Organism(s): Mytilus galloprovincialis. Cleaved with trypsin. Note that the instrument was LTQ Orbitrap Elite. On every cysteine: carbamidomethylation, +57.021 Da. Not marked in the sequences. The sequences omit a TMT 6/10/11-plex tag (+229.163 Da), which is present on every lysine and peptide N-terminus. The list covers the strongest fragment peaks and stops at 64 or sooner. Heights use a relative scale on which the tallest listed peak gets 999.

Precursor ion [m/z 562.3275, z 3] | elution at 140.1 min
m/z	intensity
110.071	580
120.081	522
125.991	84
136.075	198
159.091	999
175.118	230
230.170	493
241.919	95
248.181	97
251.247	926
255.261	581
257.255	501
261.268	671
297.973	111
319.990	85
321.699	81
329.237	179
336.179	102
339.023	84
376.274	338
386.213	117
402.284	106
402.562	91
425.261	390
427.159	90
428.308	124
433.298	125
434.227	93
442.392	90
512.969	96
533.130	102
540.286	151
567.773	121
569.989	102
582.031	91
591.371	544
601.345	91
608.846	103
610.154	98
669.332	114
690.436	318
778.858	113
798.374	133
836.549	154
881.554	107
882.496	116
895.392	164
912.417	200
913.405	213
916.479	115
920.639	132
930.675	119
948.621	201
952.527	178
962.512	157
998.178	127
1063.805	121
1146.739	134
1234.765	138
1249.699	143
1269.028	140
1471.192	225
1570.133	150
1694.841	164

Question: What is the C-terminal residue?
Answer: Lysine (K).

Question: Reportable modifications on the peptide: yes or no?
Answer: No, none.

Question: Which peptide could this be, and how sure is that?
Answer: VVYVFDAQTGK
Probability: 99%

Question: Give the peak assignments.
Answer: 591.371: b3 | 120.081: imm(F) | 230.170: cleaved tag | 376.274: y1 | 690.436: b4 | 136.075: imm(Y) | 329.237: b1 | 952.527: b6 | 433.298: y2 | 428.308: b2
Probable second peptide in the scan: KTFLVWVNEEDHLR, charge 4, m/z 561.82; its peaks: 175.118: y1 | 425.261: y3 | 540.286: y4 | 669.332: y5 | 798.374: y6 | 912.417: y7 | 948.621: b4